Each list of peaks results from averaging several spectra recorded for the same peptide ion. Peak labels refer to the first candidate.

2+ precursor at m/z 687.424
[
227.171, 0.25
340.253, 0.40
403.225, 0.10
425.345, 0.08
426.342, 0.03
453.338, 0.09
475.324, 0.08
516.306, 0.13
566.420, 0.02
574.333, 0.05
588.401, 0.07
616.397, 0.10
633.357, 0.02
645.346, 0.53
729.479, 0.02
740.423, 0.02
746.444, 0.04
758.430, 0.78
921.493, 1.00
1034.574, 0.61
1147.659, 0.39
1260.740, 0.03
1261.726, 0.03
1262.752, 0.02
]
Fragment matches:
| m/z | ion |
|---|---|
| 403.225 | y3 +IDR |
| 516.306 | y4 +I |
| 645.346 | y5 +E |
| 758.430 | y6 +L |
| 921.493 | y7 +Y |
| 1034.574 | y8 +L |
| 1147.659 | y9 +L |
| 574.333 | y9^2 |
| 1260.740 | y10 +L |
| 227.171 | b2 +LL |
| 340.253 | b3 +L |
| 453.338 | b4 +L |
| 616.397 | b5 +Y |
| 729.479 | b6 +L |
| 740.423 | y6-H2O |
| 425.345 | a4 |
| 588.401 | a5 |
| 426.342 | a4 M+1 |
| 1261.726 | y10 M+1 |
Putative IDs:
1. LLLLYLEIIDR	99%
Mods: none | Elemental formula: C66H112N14O17 | Matched intensity: 96% | Bond coverage: 8 of 10

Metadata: The material is from Zea mays. Fragmentation was carried out by CID.